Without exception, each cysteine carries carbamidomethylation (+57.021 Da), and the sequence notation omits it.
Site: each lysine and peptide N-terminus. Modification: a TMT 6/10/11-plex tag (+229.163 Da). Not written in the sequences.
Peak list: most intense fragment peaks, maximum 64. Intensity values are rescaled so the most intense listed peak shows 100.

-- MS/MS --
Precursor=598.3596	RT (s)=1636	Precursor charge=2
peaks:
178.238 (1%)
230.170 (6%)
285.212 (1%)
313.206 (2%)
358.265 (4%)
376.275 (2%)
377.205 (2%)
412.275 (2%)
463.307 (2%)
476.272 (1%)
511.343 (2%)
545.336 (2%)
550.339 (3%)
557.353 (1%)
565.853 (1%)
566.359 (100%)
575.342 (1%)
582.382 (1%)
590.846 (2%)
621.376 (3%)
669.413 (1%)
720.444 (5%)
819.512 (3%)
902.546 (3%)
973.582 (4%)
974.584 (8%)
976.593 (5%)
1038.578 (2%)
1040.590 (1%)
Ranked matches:
- M(ox)VVASSK [90%]
Mods: oxidation on M1; Formula: C46[13C]8H96N10[15N]2O15S; Calculated monoisotopic mass: 1194.7048 Da; Explained intensity: 81%; Backbone bonds with an ion: 6 of 6; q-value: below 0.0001; Protein's organism: Felis catus; Neutral mass: 1194.705 Da
Assigned peaks:
| m/z | ion |
|---|---|
| 376.275 | y1 |
| 463.307 | y2 |
| 550.339 | y3 |
| 621.376 | y4 |
| 720.444 | y5 |
| 819.512 | y6 |
| 377.205 | b1 |
| 476.272 | b2 |
| 575.342 | b3 |
| 358.265 | y1-H2O |
| 412.275 | b2-CH4SO |
| 511.343 | b3-CH4SO |
| 582.382 | b4-CH4SO |
| 669.413 | b5-CH4SO |
| 566.359 | p-CH4SO^2 |
| 230.170 | cleaved tag |

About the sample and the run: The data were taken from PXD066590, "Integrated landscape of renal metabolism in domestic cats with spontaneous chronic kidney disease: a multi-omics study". Derived from Felis catus. Recorded for this sample: material: kidney cortex. Proteins were subjected to digestion with trypsin. What were the spectra measured on? Orbitrap Fusion Lumos.